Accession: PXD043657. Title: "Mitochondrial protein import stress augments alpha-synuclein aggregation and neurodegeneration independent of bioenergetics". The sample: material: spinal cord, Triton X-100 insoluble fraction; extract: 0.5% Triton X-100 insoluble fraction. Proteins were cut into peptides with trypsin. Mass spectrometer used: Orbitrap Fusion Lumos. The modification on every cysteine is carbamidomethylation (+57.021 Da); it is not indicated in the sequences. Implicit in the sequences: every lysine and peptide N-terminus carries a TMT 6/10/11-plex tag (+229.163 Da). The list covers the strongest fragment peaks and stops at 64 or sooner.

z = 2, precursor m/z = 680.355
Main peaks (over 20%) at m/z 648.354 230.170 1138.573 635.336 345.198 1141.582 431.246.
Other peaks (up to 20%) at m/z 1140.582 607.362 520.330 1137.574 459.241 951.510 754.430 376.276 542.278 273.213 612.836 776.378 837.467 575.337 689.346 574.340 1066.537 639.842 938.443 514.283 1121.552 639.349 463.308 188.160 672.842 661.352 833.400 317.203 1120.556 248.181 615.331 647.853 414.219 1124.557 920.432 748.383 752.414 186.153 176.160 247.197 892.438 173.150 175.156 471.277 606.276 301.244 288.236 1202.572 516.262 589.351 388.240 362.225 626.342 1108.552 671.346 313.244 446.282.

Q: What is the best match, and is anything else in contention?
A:
* DNM(+15.99)FSGSK (near certain)

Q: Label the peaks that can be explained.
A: 230.170 tag ion, 317.203 a1+, 345.198 b1+, 376.276 y1+, 431.246 a2+, 446.282 y2-NH3+, 459.241 b2+, 463.308 y2+, 520.330 y3+, 542.278 b3-CH4SO+, 589.351 y4-H2O+, 606.276 b3+, 607.362 y4+, 648.354 parent-CH4SO++, 671.346 parent-H2O++, 689.346 b4-CH4SO+, 754.430 y5+, 776.378 b5-CH4SO+, 833.400 b6-CH4SO+, 837.467 y6-CH4SO+, 920.432 b7-CH4SO+, 951.510 y7-CH4SO+

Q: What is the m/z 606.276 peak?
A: mz=606.276; ion=b3+; description=the first 3 residues (DNM), charge 1+